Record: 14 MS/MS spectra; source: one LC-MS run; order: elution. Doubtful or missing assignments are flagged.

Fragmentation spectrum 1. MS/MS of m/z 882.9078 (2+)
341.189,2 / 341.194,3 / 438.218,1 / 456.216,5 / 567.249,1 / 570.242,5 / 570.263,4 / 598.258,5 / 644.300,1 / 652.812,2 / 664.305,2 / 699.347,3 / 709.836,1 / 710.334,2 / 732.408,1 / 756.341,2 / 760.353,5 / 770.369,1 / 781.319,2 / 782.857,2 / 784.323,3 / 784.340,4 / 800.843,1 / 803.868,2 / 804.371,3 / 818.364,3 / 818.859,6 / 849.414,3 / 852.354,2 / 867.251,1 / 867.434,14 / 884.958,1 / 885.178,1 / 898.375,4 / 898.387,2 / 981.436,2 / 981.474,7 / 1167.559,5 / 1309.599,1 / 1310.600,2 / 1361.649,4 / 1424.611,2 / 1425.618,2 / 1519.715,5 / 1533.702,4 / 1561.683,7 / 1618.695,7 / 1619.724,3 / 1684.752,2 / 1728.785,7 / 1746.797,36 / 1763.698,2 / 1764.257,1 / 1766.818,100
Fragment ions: 341.194 is y3; 456.216 is y4; 699.347 is y6; 770.369 is y7; 867.434 is y8; 981.474 is y9; 1167.559 is y10; 652.812 is y11 2+; 1361.649 is y12; 709.836 is y13 2+; 1519.715 is y14; 760.353 is y14 2+; 803.868 is y15 2+; 598.258 is b7; 784.340 is b8; 898.375 is b9; 1309.599 is b13; 1424.611 is b14; 1561.683 is b15; 1618.695 is b16; 438.218 is y4-H2O; 849.414 is y8-H2O; 644.300 is y11-NH3 2+; 800.843 is b16-H2O 2+; 570.263 is a7; 756.341 is a8; 664.305 is internal PAKDDH; 710.334 is y13 2+ 13C; 804.371 is y15 2+ 13C; 1310.600 is b13 13C; 1425.618 is b14 13C
Leading candidate: GTSTGGHWNPAKDDHGK (99%)
Error: +2.0 ppm; Cleavages seen: 14 of 16; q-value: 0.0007; Protein match: Superoxide dismutase family protein (D1631_03185, A0A3M7TDQ3); Residues: 77-93

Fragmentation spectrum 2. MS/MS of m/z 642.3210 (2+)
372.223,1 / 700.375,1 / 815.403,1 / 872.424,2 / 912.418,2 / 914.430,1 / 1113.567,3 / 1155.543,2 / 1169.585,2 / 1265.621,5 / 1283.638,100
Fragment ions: -
Leading candidate: N(deam)IATSGKFSSDR (35%)

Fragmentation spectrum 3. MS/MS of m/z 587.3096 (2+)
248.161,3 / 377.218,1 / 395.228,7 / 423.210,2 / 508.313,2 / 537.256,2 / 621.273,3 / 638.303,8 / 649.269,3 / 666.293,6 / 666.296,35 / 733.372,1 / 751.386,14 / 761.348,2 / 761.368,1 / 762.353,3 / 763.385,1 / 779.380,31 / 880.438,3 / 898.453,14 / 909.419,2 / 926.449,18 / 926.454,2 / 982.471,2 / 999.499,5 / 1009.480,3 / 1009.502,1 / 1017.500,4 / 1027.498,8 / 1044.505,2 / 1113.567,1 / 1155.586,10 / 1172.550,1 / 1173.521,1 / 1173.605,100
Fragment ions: 248.161 is y2; 395.228 is y3; 508.313 is y4; 880.438 is y7; 1017.500 is y8; 423.210 is b3; 537.256 is b4; 666.296 is b5; 779.380 is b6; 926.449 is b7; 1027.498 is b8; 377.218 is y3-H2O; 999.499 is y8-H2O; 649.269 is b5-NH3; 761.368 is b6-H2O; 762.353 is b6-NH3; 909.419 is b7-NH3; 1009.480 is b8-H2O; 638.303 is a5; 751.386 is a6; 898.453 is a7; 1173.605 is prec
Leading candidate: RHENEIFTK (99%)
Error: +9.2 ppm; Cleavages seen: 8 of 8; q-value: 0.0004; Protein match: DUF3276 family protein (D1631_17570, A0A3M7TJG7); Residues: 7-15

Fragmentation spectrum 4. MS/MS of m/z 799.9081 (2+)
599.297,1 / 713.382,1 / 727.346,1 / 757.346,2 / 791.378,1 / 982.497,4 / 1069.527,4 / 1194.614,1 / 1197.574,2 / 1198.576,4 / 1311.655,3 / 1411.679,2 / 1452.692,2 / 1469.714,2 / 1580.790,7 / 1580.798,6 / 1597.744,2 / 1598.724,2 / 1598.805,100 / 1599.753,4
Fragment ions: 757.346 is y6; 982.497 is y8; 1069.527 is y9; 1198.576 is y10; 1311.655 is y11; 1194.614 is b11; 1452.692 is b13; 1598.805 is prec
Leading candidate: SSILESPKHNTEEK (90%)
Error: +4.3 ppm; Cleavages seen: 7 of 13; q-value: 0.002

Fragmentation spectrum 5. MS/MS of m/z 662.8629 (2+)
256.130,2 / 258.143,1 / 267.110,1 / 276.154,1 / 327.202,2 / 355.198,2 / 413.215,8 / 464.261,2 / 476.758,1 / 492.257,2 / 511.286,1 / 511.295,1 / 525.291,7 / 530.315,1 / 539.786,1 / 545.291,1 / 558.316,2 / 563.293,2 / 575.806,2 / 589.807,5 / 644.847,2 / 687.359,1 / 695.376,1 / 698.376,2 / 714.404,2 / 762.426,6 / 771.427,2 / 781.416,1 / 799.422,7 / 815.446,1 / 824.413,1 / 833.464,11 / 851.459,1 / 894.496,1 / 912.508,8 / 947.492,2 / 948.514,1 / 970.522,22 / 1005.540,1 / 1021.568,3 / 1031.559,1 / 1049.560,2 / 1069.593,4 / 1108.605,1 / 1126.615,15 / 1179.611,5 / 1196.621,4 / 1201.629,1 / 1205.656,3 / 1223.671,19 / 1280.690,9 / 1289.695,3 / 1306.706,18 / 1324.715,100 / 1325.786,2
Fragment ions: 276.154 is y2; 413.215 is y3; 762.426 is y6; 833.464 is y7; 970.522 is y8; 1069.593 is y9; 1126.615 is y10; 1223.671 is y11; 256.130 is b3; 355.198 is b4; 492.257 is b5; 563.293 is b6; 799.422 is b8; 912.508 is b9; 1049.560 is b10; 525.291 is b10 2+; 589.807 is b11 2+; 258.143 is y2-H2O; 815.446 is y7-H2O; 476.758 is y8-H2O 2+; 1108.605 is y10-H2O; 1205.656 is y11-H2O; 781.416 is b8-H2O; 894.496 is b9-H2O; 1031.559 is b10-H2O; 327.202 is a4; 464.261 is a5; 771.427 is a8; 1021.568 is a10; 1324.715 is prec; 267.110 is internal HE
Leading candidate: TPGVHAVHIHEK (99%)
Error: +4.9 ppm; Cleavages seen: 10 of 11; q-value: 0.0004; Protein match: Superoxide dismutase family protein (D1631_03185, A0A3M7TDQ3); Residues: 58-69

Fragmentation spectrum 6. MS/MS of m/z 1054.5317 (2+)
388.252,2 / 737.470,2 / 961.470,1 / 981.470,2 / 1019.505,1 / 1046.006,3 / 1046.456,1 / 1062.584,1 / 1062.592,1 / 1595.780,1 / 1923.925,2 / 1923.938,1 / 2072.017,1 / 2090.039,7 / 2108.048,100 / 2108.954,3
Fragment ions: 388.252 is y4; 737.470 is y7; 1062.584 is y10; 1923.925 is y18; 1046.456 is b10; 981.470 is b19 2+; 1046.006 is prec-NH3 2+; 2108.048 is prec
Leading candidate: ALN(deam)NLSTTDDHGMHIVGLAK (45%) / ALNN(deam)LSTTDDHGMHIVGLAK (40%)
Localization is not certain.

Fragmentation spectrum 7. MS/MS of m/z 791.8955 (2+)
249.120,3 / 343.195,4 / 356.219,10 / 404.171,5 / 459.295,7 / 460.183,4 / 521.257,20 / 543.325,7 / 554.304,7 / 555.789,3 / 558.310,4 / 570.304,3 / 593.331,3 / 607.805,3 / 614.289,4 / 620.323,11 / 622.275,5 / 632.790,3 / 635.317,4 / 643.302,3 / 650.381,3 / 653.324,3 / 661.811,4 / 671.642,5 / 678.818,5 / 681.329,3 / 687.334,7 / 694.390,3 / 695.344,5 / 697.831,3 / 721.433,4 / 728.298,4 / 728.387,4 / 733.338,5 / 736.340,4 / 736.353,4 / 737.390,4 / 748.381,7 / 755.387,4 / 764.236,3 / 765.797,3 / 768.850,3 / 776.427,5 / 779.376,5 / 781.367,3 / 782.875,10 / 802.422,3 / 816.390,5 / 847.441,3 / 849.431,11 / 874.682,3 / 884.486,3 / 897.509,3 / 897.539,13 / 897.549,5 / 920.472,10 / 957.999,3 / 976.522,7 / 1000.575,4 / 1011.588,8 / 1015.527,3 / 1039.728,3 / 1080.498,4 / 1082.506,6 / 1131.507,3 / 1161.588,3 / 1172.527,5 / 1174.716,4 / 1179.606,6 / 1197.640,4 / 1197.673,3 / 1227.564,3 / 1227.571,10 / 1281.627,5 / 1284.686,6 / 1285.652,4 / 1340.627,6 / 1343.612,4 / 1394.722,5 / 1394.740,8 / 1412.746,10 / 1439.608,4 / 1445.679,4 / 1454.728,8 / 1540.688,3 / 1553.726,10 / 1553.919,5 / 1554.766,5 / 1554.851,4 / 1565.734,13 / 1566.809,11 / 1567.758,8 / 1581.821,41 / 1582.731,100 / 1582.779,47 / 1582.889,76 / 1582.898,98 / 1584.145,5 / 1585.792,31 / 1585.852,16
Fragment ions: -
Leading candidate: no peptide assigned

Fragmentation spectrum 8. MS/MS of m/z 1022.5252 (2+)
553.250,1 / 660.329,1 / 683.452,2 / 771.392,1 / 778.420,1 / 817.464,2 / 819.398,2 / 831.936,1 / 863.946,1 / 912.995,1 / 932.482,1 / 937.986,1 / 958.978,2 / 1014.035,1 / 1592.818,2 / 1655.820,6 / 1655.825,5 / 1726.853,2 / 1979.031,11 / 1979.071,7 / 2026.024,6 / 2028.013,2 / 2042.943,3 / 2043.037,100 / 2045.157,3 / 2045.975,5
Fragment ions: 817.464 is y7; 932.482 is y8; 1655.820 is y15; 1726.853 is y16; 863.946 is y16 2+; 819.398 is y15-H2O 2+; 831.936 is y16-CH4SO 2+
Leading candidate: IGFAPTM(ox)GALHN(deam)GHLSLYK (55%)

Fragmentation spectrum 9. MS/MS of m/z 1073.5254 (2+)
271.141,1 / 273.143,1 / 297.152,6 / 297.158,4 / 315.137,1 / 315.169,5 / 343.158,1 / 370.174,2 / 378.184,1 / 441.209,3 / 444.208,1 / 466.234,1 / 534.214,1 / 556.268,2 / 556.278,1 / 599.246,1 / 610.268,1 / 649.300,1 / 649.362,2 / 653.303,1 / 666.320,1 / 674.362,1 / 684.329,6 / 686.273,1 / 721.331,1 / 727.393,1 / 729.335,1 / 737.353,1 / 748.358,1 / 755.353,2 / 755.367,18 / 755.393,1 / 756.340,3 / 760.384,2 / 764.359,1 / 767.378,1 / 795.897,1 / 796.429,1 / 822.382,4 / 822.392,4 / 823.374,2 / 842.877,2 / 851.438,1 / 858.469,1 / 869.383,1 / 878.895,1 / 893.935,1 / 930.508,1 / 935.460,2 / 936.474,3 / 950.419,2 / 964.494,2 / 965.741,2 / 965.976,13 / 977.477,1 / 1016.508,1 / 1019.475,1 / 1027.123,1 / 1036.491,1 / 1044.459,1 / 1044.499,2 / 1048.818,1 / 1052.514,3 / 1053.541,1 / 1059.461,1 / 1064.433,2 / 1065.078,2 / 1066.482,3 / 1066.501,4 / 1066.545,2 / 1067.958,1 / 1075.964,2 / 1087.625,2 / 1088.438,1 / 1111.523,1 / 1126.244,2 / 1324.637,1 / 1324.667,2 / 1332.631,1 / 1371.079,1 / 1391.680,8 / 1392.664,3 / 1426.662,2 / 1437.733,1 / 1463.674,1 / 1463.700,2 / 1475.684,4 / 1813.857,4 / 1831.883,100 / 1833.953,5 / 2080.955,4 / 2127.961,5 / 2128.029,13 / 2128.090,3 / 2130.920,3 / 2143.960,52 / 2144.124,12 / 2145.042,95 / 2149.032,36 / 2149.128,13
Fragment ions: -
Leading candidate: no confident match

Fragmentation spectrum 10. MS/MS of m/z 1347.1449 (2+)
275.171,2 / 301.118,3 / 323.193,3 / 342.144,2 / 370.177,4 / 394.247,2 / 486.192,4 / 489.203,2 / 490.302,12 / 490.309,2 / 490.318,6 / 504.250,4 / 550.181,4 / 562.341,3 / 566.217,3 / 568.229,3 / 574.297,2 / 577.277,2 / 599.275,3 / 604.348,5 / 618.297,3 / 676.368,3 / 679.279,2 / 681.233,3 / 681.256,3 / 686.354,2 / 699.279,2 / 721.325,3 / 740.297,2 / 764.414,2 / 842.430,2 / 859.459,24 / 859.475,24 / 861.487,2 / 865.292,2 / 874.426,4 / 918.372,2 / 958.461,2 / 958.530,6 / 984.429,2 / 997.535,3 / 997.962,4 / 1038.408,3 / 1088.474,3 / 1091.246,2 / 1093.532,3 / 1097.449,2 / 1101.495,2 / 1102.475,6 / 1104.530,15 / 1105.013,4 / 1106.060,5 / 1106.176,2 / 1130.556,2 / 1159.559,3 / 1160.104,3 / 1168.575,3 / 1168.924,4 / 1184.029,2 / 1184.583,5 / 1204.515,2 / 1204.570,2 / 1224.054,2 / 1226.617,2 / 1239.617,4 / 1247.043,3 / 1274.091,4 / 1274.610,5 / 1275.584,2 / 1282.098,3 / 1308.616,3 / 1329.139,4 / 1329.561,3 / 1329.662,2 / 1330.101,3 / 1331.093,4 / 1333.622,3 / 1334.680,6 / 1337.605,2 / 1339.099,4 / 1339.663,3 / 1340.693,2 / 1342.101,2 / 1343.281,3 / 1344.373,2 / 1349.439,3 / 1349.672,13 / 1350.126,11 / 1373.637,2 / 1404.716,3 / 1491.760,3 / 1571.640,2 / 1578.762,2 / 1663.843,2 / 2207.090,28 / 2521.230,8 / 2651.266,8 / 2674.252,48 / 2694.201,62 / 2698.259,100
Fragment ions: 490.302 is y4; 604.348 is y5; 859.475 is y8; 958.530 is y9; 1404.716 is y13; 1491.760 is y14; 1663.843 is y16; 1104.530 is y21 2+; 1168.575 is y22 2+; 2521.230 is y24; 486.192 is b5; 1101.495 is b11; 842.430 is y8-NH3; 1159.559 is y22-H2O 2+; 566.217 is b6-NH3; 679.279 is b7-H2O
Leading candidate: GDANQPNGYIATSTQ(deam)DTVPSANPFVK (50%) / GDANQPN(deam)GYIATSTQDTVPSANPFVK (10%)
Localization is not certain.

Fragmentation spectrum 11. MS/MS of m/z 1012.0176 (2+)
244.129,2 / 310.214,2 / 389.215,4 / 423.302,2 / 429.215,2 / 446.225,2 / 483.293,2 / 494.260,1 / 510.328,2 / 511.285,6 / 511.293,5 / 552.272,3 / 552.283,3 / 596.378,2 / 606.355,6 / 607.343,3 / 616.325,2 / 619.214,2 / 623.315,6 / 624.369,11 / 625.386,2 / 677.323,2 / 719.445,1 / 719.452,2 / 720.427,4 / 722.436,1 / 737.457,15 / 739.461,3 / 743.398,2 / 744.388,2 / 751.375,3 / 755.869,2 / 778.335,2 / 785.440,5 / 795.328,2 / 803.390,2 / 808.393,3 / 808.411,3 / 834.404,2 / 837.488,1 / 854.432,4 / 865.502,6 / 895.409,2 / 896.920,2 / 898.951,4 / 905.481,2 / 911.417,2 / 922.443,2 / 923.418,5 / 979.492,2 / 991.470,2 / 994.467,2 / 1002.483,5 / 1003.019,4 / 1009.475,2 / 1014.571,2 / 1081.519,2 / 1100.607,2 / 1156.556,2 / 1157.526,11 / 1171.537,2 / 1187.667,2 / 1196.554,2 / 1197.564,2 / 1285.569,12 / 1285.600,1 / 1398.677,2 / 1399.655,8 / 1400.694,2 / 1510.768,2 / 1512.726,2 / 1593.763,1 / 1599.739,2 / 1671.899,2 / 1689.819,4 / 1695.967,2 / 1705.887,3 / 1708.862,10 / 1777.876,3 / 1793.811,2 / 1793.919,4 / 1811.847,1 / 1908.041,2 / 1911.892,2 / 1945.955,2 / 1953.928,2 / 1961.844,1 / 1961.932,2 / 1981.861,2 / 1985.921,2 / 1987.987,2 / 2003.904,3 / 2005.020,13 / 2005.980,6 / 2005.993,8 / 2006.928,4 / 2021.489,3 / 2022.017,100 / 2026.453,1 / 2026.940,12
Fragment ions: 389.215 is y4; 552.283 is y5; 623.315 is y6; 751.375 is y8; 808.393 is y9; 923.418 is y10; 1157.526 is y12; 1399.655 is y14; 1512.726 is y15; 1708.862 is y17; 511.285 is b5; 624.369 is b6; 737.457 is b7; 1100.607 is b10; 1400.694 is b14; 677.323 is y7-NH3; 1593.763 is y16-H2O; 1777.876 is y18-H2O; 494.260 is b5-NH3; 606.355 is b6-H2O; 607.343 is b6-NH3; 719.445 is b7-H2O; 720.427 is b7-NH3; 483.293 is a5; 596.378 is a6; 1003.019 is prec-H2O 2+; 310.214 is internal PVI
Leading candidate: LNSPVIIQ(deam)FSN(deam)GGAAYNAGK (80%) / LNSPVIIQFSN(deam)GGAAYNAGK as its M+1 isotope (15%)
Either deamidation, or the instrument picked a heavier isotope.

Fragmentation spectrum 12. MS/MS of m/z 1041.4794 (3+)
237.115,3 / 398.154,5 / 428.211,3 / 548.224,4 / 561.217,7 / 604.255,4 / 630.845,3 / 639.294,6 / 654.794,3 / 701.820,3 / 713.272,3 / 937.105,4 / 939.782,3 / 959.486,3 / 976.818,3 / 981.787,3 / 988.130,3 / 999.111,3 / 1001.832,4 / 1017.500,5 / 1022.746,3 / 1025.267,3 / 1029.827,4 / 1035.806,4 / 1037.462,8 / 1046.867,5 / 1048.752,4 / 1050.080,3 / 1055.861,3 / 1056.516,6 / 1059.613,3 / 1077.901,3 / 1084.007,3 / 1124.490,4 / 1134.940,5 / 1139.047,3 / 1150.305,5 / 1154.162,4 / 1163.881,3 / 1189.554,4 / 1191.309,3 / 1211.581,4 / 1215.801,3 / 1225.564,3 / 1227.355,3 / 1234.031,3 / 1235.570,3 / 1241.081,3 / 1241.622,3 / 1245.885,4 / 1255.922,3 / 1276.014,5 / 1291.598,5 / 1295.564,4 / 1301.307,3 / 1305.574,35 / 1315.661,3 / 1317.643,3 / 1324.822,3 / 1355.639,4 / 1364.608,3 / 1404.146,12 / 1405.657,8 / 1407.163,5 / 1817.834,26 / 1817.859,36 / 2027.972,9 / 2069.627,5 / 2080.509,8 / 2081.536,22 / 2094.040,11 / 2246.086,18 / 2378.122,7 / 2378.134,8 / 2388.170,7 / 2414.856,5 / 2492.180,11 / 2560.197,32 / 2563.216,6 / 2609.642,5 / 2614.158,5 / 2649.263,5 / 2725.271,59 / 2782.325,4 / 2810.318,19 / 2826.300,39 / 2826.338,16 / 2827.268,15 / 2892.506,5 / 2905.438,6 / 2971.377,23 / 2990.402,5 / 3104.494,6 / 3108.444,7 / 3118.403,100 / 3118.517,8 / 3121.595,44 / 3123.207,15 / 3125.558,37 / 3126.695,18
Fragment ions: -
Leading candidate: none found

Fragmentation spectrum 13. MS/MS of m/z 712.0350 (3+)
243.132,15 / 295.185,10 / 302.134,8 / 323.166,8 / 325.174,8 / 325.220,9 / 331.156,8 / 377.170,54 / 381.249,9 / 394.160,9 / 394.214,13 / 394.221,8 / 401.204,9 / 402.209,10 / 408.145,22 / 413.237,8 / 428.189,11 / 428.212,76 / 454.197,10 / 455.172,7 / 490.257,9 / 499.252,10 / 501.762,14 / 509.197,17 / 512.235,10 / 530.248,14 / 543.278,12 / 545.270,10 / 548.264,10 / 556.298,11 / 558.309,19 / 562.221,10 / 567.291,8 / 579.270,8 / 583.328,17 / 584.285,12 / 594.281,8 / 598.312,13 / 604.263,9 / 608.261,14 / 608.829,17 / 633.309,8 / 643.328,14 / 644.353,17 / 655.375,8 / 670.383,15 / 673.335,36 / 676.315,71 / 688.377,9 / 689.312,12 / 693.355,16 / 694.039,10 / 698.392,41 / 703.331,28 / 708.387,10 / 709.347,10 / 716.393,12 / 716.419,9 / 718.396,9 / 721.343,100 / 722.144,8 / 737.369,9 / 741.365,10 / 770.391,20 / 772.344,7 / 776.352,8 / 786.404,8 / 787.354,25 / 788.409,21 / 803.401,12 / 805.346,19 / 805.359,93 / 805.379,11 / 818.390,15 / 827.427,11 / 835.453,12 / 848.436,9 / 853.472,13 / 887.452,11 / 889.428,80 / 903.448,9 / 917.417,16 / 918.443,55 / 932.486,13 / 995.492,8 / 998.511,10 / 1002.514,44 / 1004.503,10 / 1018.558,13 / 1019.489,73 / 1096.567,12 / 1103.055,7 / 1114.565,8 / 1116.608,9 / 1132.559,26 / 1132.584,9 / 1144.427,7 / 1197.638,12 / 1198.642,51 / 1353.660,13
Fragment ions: -
Leading candidate: unknown

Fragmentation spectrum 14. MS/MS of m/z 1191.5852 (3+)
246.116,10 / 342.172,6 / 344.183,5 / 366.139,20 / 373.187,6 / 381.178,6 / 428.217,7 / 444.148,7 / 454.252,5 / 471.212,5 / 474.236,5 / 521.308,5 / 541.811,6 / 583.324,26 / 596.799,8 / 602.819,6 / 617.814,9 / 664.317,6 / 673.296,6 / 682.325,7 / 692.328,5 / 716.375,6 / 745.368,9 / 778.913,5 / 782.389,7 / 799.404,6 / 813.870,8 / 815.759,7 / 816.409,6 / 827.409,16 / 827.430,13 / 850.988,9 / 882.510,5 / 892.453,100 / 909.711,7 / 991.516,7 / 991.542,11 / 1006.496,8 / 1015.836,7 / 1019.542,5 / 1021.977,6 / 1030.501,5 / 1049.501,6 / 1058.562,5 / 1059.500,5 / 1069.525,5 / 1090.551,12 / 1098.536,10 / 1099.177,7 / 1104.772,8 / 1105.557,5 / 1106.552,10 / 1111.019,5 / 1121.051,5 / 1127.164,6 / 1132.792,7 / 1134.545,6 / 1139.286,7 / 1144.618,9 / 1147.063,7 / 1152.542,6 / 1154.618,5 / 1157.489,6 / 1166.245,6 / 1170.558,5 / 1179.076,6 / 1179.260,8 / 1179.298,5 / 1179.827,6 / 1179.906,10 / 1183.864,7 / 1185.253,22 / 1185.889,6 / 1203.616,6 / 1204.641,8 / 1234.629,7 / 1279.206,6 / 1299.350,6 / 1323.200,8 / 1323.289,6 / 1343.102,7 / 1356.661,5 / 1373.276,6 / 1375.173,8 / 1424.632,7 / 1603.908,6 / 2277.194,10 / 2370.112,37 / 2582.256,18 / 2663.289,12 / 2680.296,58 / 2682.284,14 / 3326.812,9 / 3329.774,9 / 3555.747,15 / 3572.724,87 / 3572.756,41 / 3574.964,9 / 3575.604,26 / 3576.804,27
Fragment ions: 892.453 is y8; 991.516 is y9; 1106.552 is y10; 1234.629 is y11; 617.814 is y11 2+; 682.325 is y12 2+; 782.389 is y14 2+; 2370.112 is y21; 1090.551 is b10; 1203.616 is b11; 2663.289 is b24-H2O; 1185.889 is prec-NH3 3+; 3572.724 is prec
Leading candidate: QNTVGYSLNLISQSNDQFSLEQN(deam)VPFEGSTVR (30%) / QNTVGYSLNLISQSNDQFSLEQ(deam)NVPFEGSTVR (10%)
Localization is not certain.

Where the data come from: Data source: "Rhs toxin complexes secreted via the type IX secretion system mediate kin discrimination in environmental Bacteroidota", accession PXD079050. The sample is from Chryseobacterium nematophagum. Sample conditions: material: culture supernatant (secreted proteins); time: overnight culture; extract: TCA precipitation. The protein sample was treated with trypsin for digestion. The experiment used timsTOF HT as its mass spectrometer.